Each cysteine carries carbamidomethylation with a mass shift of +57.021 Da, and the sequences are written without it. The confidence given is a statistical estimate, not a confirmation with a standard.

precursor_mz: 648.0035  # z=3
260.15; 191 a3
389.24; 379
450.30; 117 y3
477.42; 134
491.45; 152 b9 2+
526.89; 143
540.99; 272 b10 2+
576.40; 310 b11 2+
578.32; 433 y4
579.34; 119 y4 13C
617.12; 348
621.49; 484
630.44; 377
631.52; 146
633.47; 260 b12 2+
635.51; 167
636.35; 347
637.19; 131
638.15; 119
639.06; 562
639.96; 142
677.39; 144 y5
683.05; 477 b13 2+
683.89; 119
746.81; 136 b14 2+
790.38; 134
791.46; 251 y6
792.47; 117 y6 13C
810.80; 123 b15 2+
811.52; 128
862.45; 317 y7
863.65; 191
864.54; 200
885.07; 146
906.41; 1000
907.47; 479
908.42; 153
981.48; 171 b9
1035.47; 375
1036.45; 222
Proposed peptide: GVMLTHDNIVANVQQFR
ID confidence: confident, 99%
Molecular formula: C84H136N26O25S; Monoisotopic mass: 1940.9891 Da; Error: -0.2 ppm; Bond coverage: 7 of 16; Order not fixed by the main ion series: G1-I9, F16-R17

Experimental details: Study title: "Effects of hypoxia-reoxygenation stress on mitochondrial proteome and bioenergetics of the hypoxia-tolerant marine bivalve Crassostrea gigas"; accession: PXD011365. Sampled organism(s): Magallana gigas. The sample: material: gill mitochondria; extract: phosphoprotein-enriched mitochondrial proteins. The proteins were cleaved with trypsin. Fragment m/z values are accurate only to about 0.5.